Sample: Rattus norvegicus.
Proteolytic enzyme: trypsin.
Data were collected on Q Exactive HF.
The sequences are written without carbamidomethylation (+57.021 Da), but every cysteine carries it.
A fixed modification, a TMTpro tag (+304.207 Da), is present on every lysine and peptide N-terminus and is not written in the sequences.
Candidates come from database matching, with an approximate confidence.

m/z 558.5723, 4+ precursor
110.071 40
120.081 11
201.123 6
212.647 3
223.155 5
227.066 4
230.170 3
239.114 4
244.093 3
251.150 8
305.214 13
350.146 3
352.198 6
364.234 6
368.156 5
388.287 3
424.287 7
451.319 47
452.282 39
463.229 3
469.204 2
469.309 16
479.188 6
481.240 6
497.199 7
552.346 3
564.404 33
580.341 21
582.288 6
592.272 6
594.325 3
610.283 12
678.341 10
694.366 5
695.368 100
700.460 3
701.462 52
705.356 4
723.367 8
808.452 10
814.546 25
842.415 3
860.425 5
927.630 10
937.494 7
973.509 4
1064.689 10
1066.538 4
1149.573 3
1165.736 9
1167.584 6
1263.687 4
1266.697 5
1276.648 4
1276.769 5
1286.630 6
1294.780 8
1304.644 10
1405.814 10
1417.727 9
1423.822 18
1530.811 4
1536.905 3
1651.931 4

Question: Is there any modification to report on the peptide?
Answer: Negative.

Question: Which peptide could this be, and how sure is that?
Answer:
* FQDIEETHLIHIK (0.99)

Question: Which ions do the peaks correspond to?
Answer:
110.07,immonium H
120.08,immonium F
223.16,int. HL-CO
239.11,int. TH
244.09,int. QD
251.15,int. HL
305.21,intact tag
350.15,int. ETH-H2O
352.20,int. THL
364.23,int. HLI
368.16,int. ETH
424.29,a1
451.32,y1
452.28,b1
481.24,int. ETHL
497.20,int. EETH
552.35,a2
564.40,y2
580.34,b2
594.33,b12+++
678.34,b3-NH3
695.37,b3
701.46,y3
808.45,b4
814.55,y4
927.63,y5
937.49,b5
1064.69,y6
1066.54,b6
1149.57,b7-H2O
1165.74,y7
1167.58,b7
1276.65,a8
1276.77,y8-H2O
1286.63,b8-H2O
1294.78,y8
1304.64,b8
1405.81,y9-H2O
1417.73,b9
1423.82,y9
1530.81,b10
1536.91,y10
1651.93,y11

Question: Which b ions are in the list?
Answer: b1, b2, b3, b4, b5, b6, b7, b8, b9, b10 and b12.

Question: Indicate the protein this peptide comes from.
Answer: F-BAR domain only protein 2 (Fcho2, D3ZYR1), residues 202 to 214; it is shared, with other genes numbering 1.